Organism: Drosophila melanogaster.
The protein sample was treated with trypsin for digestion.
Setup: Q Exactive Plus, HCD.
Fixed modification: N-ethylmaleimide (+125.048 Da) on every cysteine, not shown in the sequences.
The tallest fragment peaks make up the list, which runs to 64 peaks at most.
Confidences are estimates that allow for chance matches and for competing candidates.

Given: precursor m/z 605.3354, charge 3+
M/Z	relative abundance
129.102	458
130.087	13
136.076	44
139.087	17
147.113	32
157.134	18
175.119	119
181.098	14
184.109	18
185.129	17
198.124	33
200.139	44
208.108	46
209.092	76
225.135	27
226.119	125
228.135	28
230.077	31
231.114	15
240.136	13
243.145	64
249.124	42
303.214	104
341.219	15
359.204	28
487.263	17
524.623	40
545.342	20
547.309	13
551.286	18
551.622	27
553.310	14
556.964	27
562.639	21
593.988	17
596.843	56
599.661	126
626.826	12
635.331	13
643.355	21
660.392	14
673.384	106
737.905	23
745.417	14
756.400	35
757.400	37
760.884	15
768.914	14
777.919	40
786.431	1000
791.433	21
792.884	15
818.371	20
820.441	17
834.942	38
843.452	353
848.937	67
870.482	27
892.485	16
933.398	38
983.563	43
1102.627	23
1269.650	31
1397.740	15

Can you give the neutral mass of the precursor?
1812.984 Da = 3 × (m/z − 1.00728).

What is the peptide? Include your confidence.
KNPESRPLFAELEKR - 99%

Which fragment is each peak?
| m/z | ion |
|---|---|
| 786.431 | y13 2+ |
| 843.452 | y14 2+ |
| 599.661 | p-NH3 3+ |
| 226.119 | b2-NH3 |
| 175.119 | y1 |
| 673.384 | y11 2+ |
| 303.214 | y2 |
| 243.145 | b2 |
| 777.919 | y13-NH3 2+ |
| 524.623 | y13 3+ |
| 834.942 | y14-NH3 2+ |
| 756.400 | b13 2+ |
| 1269.650 | b11 |
| 225.135 | b2-H2O |
| 737.905 | y12 2+ |
| 1102.627 | y9 |
| 562.639 | y14 3+ |
| 545.342 | y4 |
| 820.441 | b14 2+ |
| 892.485 | y7 |
| 745.417 | y6 |
| 635.331 | b11 2+ |
| 626.826 | b11-NH3 2+ |